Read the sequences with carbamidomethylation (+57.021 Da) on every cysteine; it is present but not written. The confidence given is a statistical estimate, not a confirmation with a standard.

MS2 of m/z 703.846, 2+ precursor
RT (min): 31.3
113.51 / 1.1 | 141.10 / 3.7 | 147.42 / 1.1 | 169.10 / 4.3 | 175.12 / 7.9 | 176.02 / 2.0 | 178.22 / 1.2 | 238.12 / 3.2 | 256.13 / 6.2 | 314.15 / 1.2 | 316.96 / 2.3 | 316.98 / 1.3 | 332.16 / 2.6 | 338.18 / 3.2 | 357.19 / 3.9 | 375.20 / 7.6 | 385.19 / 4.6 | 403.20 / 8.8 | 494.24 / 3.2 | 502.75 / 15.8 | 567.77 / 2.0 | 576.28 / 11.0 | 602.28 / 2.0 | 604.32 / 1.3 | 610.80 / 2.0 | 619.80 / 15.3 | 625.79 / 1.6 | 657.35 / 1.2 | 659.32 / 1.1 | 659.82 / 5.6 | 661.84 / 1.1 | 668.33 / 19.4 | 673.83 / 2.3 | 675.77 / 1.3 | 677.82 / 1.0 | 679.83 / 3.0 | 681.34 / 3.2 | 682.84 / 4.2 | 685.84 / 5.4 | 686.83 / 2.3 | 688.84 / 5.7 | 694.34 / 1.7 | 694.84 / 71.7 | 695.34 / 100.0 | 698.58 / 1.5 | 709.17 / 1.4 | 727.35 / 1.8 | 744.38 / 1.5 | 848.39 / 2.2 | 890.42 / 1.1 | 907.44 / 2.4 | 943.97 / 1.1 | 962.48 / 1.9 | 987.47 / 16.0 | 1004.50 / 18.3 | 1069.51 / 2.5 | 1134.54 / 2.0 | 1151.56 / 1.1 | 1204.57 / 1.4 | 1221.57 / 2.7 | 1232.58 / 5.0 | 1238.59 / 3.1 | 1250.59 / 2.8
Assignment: APSFPYSYRYR
Reliability: firm
Modifications: none
Elemental formula: C67H91N17O17
Explained intensity: 86%
Stretches of unproven order: Y8-R9
Labelled peaks:
ion	m/z
a2	141.10
b2	169.10
y1	175.12
b3-H2O	238.12
b3	256.13
int(PSF-H2O)	314.15
int(PSF)	332.16
y2	338.18
a4	375.20
b4-H2O	385.19
b4	403.20
y7-NH3^2	494.24
y7^2	502.75
y8-NH3^2	567.77
y8^2	576.28
y9-H2O^2	610.80
y9^2	619.80
y4	657.35
y10-H2O^2	659.32
y10-NH3^2	659.82
y10^2	668.33
prec-H2O^2	694.84
prec-NH3^2	695.34
y5-NH3	727.35
y5	744.38
y6-NH3	890.42
y6	907.44
y7-NH3	987.47
y7	1004.50
b9	1069.51
y8-NH3	1134.54
y8	1151.56
a10	1204.57
y9-NH3	1221.57
b10	1232.58
y9	1238.59

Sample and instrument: Experimental condition: run type: standard. Precursors were fragmented using HCD. The peptides are synthetic standards.